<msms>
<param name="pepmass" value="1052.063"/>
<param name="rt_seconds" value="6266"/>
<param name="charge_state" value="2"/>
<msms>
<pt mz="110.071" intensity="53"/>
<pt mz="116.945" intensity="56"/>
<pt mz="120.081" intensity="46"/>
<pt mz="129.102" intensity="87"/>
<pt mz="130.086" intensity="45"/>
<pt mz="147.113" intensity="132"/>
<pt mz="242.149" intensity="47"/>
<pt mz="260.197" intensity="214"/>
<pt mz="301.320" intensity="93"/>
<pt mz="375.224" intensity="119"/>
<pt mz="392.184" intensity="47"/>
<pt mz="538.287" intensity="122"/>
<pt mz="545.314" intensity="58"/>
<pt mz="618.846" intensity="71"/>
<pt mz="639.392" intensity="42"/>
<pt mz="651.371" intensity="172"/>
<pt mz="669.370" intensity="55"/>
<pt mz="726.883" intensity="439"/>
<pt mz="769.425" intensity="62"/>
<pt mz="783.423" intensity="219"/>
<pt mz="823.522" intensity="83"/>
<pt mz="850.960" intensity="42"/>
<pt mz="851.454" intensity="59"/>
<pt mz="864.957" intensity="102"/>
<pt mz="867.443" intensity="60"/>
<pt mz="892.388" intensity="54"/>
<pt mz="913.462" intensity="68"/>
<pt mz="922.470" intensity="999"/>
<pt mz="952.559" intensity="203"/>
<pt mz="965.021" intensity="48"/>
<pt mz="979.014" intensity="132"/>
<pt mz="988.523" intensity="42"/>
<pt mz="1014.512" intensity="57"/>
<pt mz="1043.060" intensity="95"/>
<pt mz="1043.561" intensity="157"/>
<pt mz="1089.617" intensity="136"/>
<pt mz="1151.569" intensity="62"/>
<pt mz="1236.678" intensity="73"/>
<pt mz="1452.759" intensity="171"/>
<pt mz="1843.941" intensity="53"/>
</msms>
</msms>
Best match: AGLLQRALEHFTDLYDIK - very high, 99%
Formula: C96H151N25O28; Calculated monoisotopic mass: 2102.1160 Da; Cleavages seen: 12 of 17; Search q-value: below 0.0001; Neutral mass: 2102.111 Da
Ions assigned: 147.11 -> y1, 260.20 -> y2, 375.22 -> y3, 538.29 -> y4, 651.37 -> y5, 867.44 -> y7, 1014.51 -> y8, 1151.57 -> y9, 242.15 -> b3, 639.39 -> b6, 823.52 -> b8, 952.56 -> b9, 1089.62 -> b10, 545.31 -> b10^2, 1236.68 -> b11, 618.85 -> b11^2, 669.37 -> b12^2, 1452.76 -> b13, 726.88 -> b13^2, 783.42 -> b14^2, 864.96 -> b15^2, 1843.94 -> b16, 922.47 -> b16^2, 979.01 -> b17^2, 129.10 -> y1-18, 130.09 -> y1-17, 913.46 -> b16-18^2, 1043.06 -> parent-18^2, 1043.56 -> parent-17^2, 392.18 -> int. DLY, 110.07 -> imm H, 120.08 -> imm F

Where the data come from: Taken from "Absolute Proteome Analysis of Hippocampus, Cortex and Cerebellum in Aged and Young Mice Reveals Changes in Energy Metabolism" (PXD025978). Sample from Mus musculus. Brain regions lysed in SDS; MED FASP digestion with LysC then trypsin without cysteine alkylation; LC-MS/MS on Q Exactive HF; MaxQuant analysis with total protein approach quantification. Experimental condition: strain: C57BL/10J; extract: SDS lysate, MED FASP LysC and trypsin digest. Protease for the digest: trypsin. Data were collected with HCD fragmentation on Q Exactive HF.